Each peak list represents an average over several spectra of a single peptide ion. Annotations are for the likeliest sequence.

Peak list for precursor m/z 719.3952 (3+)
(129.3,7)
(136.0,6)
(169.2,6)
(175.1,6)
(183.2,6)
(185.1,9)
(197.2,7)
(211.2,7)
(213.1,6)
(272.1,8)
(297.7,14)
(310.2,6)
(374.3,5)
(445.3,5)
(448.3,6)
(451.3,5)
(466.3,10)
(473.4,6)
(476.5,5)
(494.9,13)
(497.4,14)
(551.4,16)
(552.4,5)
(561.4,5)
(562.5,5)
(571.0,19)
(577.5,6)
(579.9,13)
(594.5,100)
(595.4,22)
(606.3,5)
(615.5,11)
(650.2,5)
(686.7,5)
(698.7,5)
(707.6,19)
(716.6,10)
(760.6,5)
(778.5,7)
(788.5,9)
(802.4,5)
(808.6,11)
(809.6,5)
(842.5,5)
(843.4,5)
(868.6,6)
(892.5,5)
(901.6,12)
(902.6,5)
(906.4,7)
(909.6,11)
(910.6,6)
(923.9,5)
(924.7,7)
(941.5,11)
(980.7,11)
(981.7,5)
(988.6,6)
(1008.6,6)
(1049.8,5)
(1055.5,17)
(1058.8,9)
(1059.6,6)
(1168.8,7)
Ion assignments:
y4	497.4
y5	594.5
y5^2+	297.7
y6	707.6
y7	808.6
y8	909.6
y9	980.7
y11	1168.8
y18^2+	842.5
b2	197.2
b3	310.2
b4	473.4
b9	788.5
b10	901.6
b11	988.6
b11^2+	494.9
y1-18	129.3
y5-17	577.5
b13-18^2+	579.9
b14-18^2+	615.5
b16-18^2+	716.6
a2	169.2
y5 iso1	595.4
y7 iso1	809.6
b10 iso1	902.6
y8 iso1	910.6
y9 iso1	981.7
Putative peptide: VPLYGGGSGLSSTATTLPPPRK
Estimated confidence: secure, 99%
PTMs: none | Elemental formula: C96H158N26O30 | Cleavages seen: 12 of 21 | Residues the ladder does not order: V1-P2, G5-G9, S12-T13, P19-K22

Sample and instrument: Derived from Zea mays. The fragmentation method was HCD. The fragment scans are low resolution (about ±0.5 m/z).